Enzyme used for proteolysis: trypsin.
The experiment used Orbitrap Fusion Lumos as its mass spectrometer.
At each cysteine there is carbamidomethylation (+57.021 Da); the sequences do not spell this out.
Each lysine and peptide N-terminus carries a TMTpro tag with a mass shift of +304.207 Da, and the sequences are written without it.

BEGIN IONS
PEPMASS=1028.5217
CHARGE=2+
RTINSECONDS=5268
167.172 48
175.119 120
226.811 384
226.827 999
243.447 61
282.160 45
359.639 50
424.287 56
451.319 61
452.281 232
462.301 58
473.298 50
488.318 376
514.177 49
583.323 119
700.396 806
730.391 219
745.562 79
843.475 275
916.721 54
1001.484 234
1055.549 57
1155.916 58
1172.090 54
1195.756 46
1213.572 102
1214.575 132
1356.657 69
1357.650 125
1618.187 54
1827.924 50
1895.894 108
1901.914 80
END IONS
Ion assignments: y1+ = 175.12 | a1+ = 424.29 | b1+ = 452.28 | y4+ = 488.32 | internal PDGED = 514.18 | b2+ = 583.32 | y6+ = 700.40 | b3+ = 730.39 | b4+ = 843.48 | y9+ = 1001.48 | b6+ = 1055.55 | y11+ = 1213.57 | y11+ isotope = 1214.58 | b9+ = 1356.66
Potential peptides:
#1 FMFLPDGEDPDTLVR	near certain, 99%
Modified residues: only the fixed ones
Molecular formula: C87[13C]7H143N19[15N]2O28S
Precursor error: -0.9 ppm
Share of listed intensity explained: 54%
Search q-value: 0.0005
Neutral mass: 2055.029 Da